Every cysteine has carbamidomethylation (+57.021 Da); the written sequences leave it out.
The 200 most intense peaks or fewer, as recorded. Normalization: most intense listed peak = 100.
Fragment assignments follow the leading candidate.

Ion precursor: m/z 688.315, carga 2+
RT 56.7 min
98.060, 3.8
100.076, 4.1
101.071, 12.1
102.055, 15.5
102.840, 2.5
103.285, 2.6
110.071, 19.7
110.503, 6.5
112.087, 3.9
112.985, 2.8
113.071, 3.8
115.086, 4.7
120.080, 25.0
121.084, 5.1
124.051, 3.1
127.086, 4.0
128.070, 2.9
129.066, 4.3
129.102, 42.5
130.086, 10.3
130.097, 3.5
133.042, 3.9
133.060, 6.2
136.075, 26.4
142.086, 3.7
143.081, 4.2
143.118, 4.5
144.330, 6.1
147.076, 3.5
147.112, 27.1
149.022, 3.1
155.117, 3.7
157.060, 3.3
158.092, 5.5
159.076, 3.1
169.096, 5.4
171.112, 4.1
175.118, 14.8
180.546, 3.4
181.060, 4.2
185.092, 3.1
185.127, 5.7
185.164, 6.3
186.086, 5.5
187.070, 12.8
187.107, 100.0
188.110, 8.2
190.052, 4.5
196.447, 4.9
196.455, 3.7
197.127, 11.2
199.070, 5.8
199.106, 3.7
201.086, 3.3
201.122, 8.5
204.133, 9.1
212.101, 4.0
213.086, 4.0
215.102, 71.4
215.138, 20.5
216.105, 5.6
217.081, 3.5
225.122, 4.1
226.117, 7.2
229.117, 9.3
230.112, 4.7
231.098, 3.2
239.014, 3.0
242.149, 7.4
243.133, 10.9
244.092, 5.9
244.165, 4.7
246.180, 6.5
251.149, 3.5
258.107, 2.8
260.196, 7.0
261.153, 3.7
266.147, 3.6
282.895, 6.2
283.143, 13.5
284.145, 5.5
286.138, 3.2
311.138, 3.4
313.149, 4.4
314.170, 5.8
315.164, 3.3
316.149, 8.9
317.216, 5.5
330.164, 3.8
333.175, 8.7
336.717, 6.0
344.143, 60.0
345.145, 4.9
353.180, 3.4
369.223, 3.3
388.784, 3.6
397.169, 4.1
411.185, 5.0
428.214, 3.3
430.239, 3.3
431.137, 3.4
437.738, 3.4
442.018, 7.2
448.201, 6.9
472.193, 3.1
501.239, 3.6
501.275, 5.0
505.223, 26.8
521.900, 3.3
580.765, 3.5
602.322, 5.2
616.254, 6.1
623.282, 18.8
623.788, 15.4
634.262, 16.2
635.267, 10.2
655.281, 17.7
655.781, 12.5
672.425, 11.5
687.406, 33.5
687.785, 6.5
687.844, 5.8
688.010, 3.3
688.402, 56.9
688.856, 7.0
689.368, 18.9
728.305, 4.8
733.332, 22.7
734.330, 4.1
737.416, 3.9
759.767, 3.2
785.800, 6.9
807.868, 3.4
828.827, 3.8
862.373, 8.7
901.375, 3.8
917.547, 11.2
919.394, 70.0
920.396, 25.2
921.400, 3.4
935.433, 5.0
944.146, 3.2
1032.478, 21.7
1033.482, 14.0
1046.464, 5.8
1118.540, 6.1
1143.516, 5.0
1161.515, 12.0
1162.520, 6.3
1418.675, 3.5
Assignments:
147.112  y1
204.133  y2
333.175  y3
448.201  y4
505.223  y5
634.262  y6
733.332  y7
862.373  y8
919.394  y9
1032.478  y10
1161.515  y11
215.102  b2
344.143  b3
129.102  y1-H2O
130.086  y1-NH3
315.164  y3-H2O
616.254  y6-H2O
1143.516  y11-H2O
187.107  a2
316.149  a3
143.118  internal IG-CO
159.076  internal GE-CO
171.112  internal IG
187.070  internal GE
201.122  internal VE-CO
215.138  internal EI-CO
225.122  internal EI-H2O
229.117  internal VE
243.133  internal EI
286.138  internal GEV
431.137  internal EGDE
102.055  E immonium
188.110  a2 13C
216.105  b2 13C
345.145  b3 13C
635.267  y6 13C
734.330  y7 13C
920.396  y9 13C
921.400  y9 13C2
1033.482  y10 13C
1162.520  y11 13C
Top hit: DVEIGEVEGDEGK
Confidence: confident
Formula: C56H90N14O26; Calculated monoisotopic mass: 1374.6151 Da; Share of listed intensity explained: 50%; Source protein: Protein LLP homolog (llph, A0A671VXZ6); Order not shown by the fragments: D1-V2

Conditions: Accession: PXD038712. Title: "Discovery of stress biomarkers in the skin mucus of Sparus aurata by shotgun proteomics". Sample source (organism): Sparus aurata. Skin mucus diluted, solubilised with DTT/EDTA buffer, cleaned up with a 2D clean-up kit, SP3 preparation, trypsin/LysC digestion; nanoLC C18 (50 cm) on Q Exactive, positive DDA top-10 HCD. Recorded for this sample: material: skin mucus; treatment: repeated net-handling. Protease used: trypsin. Instrument used: Q Exactive.